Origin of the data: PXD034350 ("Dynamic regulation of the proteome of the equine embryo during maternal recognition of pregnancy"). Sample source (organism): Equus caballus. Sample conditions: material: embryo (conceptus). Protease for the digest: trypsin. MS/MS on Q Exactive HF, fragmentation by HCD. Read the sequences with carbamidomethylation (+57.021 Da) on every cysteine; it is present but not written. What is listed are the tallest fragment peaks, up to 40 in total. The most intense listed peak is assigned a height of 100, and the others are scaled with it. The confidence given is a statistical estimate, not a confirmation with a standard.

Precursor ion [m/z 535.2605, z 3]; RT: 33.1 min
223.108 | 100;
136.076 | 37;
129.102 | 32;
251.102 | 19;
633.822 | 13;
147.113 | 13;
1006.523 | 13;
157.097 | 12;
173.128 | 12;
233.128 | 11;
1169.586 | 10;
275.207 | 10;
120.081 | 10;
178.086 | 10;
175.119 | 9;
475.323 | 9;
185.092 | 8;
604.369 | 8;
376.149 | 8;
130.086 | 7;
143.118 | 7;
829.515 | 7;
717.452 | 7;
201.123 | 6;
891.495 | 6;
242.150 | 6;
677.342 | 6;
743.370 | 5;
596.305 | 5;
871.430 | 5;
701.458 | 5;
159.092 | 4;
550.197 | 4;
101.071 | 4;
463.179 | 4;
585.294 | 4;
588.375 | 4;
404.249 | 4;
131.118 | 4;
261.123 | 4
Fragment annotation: y1 +K at 147.113, y2 +K at 275.207, y3 +E at 404.249, y7 at 891.495, y8 +D at 1006.523, y10(2+) +M[Oxidation]I at 633.822, y11(2+) +S at 677.342, b2 +YS at 251.102, y1-H2O at 129.102, y1-NH3 at 130.086, a2 at 223.108, imm Y at 136.076
Candidate sequences:
#1 YSSM[Oxidation]IDYNPLEKK	almost certain, 99%
Modified residues: oxidation on M4; Formula: C71H110N16O24S; Share of listed intensity explained: 58%; Source protein: Myocilin (MYOC, F6QKR7); Residues: 459-471; Species: Equus caballus; Residues whose order the peaks leave open: Y1-S2, M4-I5, Y7-L10